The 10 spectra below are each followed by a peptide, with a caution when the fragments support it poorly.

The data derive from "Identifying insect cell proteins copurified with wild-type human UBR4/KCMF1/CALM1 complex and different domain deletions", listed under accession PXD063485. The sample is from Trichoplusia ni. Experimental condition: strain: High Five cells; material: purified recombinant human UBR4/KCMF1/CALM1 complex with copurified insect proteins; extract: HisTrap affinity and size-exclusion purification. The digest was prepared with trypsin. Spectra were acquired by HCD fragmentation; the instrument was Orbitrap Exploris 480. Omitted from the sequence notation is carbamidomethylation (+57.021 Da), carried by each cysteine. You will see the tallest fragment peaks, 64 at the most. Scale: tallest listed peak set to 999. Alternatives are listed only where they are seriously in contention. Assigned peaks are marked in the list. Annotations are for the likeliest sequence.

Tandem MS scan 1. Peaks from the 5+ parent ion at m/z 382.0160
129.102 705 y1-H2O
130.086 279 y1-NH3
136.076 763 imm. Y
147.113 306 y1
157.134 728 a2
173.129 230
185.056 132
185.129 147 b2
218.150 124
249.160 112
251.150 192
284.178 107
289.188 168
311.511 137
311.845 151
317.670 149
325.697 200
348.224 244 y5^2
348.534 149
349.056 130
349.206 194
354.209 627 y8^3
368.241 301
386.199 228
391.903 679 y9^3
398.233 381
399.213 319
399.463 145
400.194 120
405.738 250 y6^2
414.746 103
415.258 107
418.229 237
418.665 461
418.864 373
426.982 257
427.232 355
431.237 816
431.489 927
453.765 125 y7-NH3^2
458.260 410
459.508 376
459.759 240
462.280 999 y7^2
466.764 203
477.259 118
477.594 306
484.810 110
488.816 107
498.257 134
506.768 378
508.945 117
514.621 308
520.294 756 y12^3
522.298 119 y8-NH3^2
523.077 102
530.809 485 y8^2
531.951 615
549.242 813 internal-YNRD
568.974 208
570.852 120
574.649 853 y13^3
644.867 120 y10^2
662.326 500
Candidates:
1. ALYNRDLHIDRVHRK: 98%
Calculated monoisotopic mass: 1905.0445 Da

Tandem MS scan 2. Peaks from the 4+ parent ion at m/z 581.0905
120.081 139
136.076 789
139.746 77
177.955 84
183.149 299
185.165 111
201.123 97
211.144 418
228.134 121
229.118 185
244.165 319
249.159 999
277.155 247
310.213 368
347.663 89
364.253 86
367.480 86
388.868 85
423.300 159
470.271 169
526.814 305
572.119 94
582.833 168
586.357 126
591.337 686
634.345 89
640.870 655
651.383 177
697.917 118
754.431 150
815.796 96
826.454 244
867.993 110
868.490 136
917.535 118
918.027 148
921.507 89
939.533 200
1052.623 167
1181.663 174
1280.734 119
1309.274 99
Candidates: no peptide assigned

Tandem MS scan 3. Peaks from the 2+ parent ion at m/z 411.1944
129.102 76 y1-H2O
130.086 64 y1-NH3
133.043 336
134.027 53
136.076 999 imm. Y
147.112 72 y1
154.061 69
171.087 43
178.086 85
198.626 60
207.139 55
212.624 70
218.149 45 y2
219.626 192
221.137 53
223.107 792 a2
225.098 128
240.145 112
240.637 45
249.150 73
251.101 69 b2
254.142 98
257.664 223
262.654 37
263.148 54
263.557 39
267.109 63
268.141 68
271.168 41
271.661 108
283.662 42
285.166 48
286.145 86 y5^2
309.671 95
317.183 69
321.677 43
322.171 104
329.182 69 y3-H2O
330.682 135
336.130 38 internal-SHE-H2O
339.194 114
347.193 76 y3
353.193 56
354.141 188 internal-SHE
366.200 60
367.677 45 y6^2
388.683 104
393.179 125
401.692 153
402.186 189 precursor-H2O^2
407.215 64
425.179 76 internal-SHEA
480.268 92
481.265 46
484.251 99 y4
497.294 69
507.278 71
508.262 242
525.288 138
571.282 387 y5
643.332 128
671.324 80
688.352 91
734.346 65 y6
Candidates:
1. SYSHEAK: 95%
Calculated monoisotopic mass: 820.3715 Da

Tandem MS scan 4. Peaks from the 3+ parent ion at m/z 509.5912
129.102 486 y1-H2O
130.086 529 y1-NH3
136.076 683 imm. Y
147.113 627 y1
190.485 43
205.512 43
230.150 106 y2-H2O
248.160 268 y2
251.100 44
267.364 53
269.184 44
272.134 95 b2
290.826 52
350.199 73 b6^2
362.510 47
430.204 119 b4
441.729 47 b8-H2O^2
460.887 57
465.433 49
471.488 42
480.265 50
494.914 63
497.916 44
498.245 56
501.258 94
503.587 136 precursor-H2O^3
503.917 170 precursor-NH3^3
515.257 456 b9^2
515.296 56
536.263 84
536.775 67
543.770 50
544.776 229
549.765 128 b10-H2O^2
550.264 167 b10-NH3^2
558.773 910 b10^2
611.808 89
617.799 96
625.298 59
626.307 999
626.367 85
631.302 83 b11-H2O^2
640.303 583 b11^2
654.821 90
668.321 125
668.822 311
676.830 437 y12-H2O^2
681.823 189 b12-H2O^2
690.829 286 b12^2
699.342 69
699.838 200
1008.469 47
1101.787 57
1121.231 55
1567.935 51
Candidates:
1. RDSAIRNSESYTK: 95%
Calculated monoisotopic mass: 1525.7485 Da

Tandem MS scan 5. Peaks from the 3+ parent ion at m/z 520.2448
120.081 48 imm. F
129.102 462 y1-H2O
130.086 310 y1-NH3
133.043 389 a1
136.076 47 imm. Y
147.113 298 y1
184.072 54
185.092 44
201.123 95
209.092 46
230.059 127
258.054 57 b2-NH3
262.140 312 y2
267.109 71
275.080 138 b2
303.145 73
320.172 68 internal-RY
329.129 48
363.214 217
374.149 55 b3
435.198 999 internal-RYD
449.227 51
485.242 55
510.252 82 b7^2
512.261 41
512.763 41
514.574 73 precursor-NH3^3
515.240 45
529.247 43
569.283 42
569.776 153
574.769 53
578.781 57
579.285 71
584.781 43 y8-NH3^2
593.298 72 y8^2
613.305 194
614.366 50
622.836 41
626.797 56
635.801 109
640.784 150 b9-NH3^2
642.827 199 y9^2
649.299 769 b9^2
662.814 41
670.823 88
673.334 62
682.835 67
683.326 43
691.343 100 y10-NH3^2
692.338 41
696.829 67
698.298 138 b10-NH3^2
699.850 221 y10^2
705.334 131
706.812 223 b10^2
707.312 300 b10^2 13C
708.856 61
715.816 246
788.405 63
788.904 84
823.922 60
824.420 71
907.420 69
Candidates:
1. CNVFRWRYDDK: 90%
Calculated monoisotopic mass: 1557.7147 Da

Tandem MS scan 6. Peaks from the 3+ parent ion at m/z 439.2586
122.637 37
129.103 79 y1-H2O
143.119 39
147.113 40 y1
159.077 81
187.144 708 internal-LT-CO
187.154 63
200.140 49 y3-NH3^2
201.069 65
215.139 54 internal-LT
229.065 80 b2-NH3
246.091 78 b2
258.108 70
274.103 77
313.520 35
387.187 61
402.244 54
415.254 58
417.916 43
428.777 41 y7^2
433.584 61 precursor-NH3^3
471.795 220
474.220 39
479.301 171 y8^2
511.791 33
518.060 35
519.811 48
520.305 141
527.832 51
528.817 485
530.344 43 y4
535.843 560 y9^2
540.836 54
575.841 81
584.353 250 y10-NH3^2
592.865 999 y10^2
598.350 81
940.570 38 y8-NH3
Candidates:
1. MNLTRGINLRK: 98%
Calculated monoisotopic mass: 1314.7554 Da

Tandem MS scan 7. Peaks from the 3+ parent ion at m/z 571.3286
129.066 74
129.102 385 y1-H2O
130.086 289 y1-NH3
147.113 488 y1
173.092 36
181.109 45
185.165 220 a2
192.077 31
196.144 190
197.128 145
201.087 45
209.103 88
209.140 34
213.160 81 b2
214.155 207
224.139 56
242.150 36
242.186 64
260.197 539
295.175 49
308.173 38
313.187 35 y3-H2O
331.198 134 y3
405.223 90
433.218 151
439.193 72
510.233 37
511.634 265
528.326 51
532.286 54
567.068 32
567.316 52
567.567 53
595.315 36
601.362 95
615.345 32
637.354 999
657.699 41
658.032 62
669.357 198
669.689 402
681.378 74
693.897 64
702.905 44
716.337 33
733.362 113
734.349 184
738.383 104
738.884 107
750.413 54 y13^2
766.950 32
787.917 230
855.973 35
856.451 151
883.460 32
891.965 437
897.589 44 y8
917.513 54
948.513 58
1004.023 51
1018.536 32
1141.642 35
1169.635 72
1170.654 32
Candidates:
1. LVAEECILIRAIPSK: 55%

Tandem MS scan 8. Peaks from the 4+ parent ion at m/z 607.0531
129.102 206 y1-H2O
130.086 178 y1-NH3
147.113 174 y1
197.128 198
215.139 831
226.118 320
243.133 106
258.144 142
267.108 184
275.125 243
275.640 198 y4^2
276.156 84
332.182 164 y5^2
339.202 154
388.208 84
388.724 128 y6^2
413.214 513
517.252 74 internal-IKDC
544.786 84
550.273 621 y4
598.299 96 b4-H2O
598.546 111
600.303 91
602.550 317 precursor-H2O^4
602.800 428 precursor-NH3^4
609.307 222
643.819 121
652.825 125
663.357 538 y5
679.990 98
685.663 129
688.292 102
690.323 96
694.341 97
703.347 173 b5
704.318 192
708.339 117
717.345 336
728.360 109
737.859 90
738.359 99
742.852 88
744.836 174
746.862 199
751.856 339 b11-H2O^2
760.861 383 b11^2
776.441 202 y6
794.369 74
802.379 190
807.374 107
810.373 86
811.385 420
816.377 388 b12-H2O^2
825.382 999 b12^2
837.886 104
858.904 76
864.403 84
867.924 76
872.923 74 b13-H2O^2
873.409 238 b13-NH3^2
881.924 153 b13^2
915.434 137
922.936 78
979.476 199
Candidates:
1. CWRLSFQEQERELIKDCK: 70%

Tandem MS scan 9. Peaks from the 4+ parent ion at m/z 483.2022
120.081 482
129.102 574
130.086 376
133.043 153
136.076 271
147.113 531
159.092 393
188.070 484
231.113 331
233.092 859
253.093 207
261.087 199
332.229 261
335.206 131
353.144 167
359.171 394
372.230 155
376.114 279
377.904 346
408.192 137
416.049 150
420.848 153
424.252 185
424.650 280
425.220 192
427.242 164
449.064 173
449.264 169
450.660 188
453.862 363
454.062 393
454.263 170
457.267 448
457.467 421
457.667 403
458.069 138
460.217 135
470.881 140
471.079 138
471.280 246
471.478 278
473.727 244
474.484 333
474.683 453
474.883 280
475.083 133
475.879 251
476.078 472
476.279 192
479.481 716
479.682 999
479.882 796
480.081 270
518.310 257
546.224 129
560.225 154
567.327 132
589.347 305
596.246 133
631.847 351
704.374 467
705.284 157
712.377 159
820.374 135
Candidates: not identified

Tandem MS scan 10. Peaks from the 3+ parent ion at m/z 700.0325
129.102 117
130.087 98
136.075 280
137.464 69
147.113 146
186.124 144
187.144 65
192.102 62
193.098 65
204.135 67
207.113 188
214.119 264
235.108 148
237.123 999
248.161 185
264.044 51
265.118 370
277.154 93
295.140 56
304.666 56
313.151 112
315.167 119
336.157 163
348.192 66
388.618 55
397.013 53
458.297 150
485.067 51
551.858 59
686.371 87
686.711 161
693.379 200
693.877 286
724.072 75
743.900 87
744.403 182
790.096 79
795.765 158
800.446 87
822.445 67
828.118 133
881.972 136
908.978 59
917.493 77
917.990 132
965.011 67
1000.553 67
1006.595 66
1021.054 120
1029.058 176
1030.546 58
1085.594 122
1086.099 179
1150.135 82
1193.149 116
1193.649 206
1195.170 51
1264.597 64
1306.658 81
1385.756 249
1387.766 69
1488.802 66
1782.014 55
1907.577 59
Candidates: none found